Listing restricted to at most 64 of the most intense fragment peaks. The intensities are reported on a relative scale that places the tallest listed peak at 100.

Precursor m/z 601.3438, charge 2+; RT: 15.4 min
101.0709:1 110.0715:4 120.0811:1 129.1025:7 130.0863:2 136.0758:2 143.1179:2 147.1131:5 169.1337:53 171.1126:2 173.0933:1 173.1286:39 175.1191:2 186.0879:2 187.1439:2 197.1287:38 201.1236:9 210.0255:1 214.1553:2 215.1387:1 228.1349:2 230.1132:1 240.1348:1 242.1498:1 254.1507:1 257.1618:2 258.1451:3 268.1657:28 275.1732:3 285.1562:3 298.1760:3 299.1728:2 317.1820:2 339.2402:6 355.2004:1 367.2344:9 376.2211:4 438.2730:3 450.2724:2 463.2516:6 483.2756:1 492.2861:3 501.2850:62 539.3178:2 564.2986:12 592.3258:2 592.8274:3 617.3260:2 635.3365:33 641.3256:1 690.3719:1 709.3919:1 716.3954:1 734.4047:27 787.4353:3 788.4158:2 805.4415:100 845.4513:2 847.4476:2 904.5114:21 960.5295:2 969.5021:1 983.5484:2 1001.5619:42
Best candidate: SIPVAVATSTQK (secure)
Mods: none
Molecular formula: C52H92N14O18
Bonds covered: 10 of 11
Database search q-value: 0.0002
Protein's organism: Vibrio cholerae
Residues the ladder does not order: S1-I2
Annotated peaks:
- 101.0709: Q immonium
- 129.1025: y1-H2O
- 130.0863: y1-NH3
- 143.1179: int VA-CO
- 147.1131: y1
- 169.1337: int PV-CO
- 171.1126: int VA
- 173.0933: int AT
- 173.1286: a2
- 197.1287: int PV
- 201.1236: b2
- 230.1132: int TQ
- 242.1498: int AVA
- 257.1618: y2-H2O
- 258.1451: y2-NH3
- 268.1657: int PVA
- 275.1732: y2
- 298.1760: b3
- 367.2344: int PVAV
- 376.2211: y3
- 438.2730: int PVAVA
- 450.2724: b5-H2O
- 463.2516: y4
- 501.2850: y10^2+
- 539.3178: int PVAVAT
- 564.2986: y5
- 592.8274: p-NH3^2+
- 617.3260: y6-H2O
- 635.3365: y6
- 716.3954: y7-H2O
- 734.4047: y7
- 787.4353: y8-H2O
- 788.4158: y8-NH3
- 805.4415: y8
- 904.5114: y9
- 983.5484: y10-H2O
- 1001.5619: y10

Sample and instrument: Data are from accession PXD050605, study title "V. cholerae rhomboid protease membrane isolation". The sample analysed here came from Vibrio cholerae O1 biovar El Tor str. N16961. Experimental condition: strain: N16961; material: membrane fraction; fraction: gel band 10. Proteins were digested with trypsin. These spectra were measured on Orbitrap Fusion Lumos.